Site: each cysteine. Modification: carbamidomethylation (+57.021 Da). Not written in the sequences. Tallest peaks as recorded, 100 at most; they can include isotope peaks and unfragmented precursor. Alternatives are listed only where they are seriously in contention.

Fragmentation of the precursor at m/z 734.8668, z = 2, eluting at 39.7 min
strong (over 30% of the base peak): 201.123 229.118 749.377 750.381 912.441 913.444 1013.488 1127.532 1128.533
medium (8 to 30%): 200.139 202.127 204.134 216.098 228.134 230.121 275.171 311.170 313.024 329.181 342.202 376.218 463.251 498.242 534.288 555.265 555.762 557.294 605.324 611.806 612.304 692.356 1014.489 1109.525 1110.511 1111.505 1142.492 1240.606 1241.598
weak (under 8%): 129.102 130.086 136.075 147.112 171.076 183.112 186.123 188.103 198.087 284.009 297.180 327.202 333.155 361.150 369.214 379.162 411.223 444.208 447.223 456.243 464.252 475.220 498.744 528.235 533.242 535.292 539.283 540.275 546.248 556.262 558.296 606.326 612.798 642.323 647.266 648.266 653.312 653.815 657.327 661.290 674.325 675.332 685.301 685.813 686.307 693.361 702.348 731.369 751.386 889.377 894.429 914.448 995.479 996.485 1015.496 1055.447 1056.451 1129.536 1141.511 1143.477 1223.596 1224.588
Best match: DIINTYGSAASTAGK
Confidence: 99%
Calculated mass: 1467.7205 Da; Explained intensity: 85%; Bonds covered: 13 of 14; Precursor neutral mass: 1467.719 Da
Identified fragments:
mz,ion
129.102,y1-18
130.086,y1-17
136.075,Y immonium
147.112,y1
186.123,y2-18
188.103,int NT-28
198.087,int NT-18
200.139,int IN-28
201.123,a2
202.127,a2 iso1
204.134,y2
216.098,int NT
228.134,int IN
229.118,b2
230.121,b2 iso1
275.171,y3
311.170,int INT-18
329.181,int INT
342.202,b3
361.150,int NTY-18
376.218,y4
379.162,int NTY
456.243,b4
463.251,y5
464.252,y5 iso1
498.242,y11-18^2+
498.744,y11-18^2+ iso1
534.288,y6
535.292,y6 iso1
539.283,b5-18
555.265,y12-18^2+
557.294,b5
558.296,b5 iso1
605.324,y7
606.326,y7 iso1
611.806,y13-18^2+
612.304,y13-18^2+ iso1
692.356,y8
693.361,y8 iso1
702.348,b6-18
731.369,y9-18
749.377,y9
750.381,y9 iso1
751.386,y9 iso2
894.429,y10-18
912.441,y10
913.444,y10 iso1
914.448,y10 iso2
995.479,y11-18
996.485,y11-18 iso1
1013.488,y11
1014.489,y11 iso1
1015.496,y11 iso2
1109.525,y12-18
1110.511,y12-17
1111.505,y12-17 iso1
1127.532,y12
1128.533,y12 iso1
1129.536,y12 iso2
1223.596,y13-17
1240.606,y13

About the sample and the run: The sample material stems from Homo sapiens. The technique used to fragment the peptides was HCD.